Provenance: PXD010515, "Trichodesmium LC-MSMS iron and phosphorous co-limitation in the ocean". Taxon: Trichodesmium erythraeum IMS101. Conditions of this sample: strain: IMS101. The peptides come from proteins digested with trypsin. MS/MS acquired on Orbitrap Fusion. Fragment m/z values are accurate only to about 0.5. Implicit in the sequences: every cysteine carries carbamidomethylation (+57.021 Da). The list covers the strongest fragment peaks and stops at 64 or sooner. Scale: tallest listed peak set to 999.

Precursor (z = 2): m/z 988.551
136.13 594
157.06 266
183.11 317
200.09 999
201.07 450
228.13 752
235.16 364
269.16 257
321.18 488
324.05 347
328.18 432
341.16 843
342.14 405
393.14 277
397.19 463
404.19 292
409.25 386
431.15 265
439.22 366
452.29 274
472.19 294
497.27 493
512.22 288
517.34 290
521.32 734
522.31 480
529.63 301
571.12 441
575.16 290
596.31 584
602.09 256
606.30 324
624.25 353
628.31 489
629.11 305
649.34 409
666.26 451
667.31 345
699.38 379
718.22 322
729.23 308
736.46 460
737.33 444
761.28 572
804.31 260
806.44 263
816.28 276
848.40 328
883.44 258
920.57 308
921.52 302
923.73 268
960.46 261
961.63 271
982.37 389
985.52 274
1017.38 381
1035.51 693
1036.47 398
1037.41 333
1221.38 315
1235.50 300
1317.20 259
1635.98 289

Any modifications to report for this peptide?
None.

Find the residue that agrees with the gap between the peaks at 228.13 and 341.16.
The match is leucine or isoleucine (L/I): gap 113.03, residue mass 113.08.

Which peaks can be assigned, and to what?
y3 +SSK: 321.18
y5 +SL: 521.32
y6 +Q: 649.34
y7 +S: 736.46
y10 +GLE: 1035.51
y12 +TV: 1235.50
y16: 1635.98
b2 +NL: 228.13
b3 +I: 341.16
b6 +SSL: 628.31
y9-H2O: 960.46
b5-H2O: 497.27
a2: 200.09
y10 13C: 1036.47

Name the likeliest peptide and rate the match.
NLISSLLTVGLESQSLSSK
Probability: 99%

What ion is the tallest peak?
The peak at m/z 200.09 belongs to a2, i.e. the first 2 residues (NL), charge 1+, minus CO.

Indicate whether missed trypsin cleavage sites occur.
The peptide contains none.

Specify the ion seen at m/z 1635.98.
That peak, m/z 1635.98, is y16: the last 16 residues (SSLLTVGLESQSLSSK), charge 1+.

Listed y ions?
y3, y5, y6, y7, y10, y12 and y16.